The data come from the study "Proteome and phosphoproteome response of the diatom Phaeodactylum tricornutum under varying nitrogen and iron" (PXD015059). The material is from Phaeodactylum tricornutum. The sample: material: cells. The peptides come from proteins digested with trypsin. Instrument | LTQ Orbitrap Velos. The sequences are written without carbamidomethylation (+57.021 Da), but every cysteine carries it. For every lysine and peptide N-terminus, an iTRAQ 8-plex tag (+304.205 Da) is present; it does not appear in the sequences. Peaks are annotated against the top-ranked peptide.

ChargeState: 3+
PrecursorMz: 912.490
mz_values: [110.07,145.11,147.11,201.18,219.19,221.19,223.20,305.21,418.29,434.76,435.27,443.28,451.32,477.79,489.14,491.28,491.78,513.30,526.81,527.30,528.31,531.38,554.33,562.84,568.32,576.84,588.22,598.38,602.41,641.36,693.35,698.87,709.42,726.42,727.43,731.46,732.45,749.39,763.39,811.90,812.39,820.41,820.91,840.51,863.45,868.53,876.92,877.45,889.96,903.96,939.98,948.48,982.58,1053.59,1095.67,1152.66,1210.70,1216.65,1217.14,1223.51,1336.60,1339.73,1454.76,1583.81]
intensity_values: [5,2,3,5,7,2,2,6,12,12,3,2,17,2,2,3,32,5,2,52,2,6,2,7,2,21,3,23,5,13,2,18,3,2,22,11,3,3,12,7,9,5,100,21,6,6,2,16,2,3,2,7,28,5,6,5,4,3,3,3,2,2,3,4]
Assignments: 110.07 (imm(H)), 305.21 (cleaved tag), 418.29 (b1), 434.76 (b5(2+)), 451.32 (y1), 489.14 (int EDED), 491.78 (b6(2+)), 527.30 (b7(2+)), 531.38 (b2), 568.32 (b8-NH3(2+)), 576.84 (b8(2+)), 598.38 (y2), 602.41 (b3), 641.36 (b9(2+)), 698.87 (b10(2+)), 727.43 (y3), 731.46 (b4), 763.39 (b11(2+)), 811.90 (b12-H2O(2+)), 812.39 (b12-NH3(2+)), 820.91 (b12(2+)), 840.51 (y4), 877.45 (b13(2+)), 903.96 (b14-H2O(2+)), 948.48 (b15(2+)), 982.58 (y6), 1053.59 (b7), 1095.67 (y7), 1152.66 (b8), 1210.70 (y8), 1339.73 (y9), 1454.76 (y10), 1583.81 (y11)
Sequence: ILAEHNAVEDEDIAALEFK, 0.99
PTMs: only the fixed ones
Calculated monoisotopic mass: 2734.4639 Da
Explained intensity: 83%
Backbone bonds with an ion: 17 of 18
Observed mass: 2734.448 Da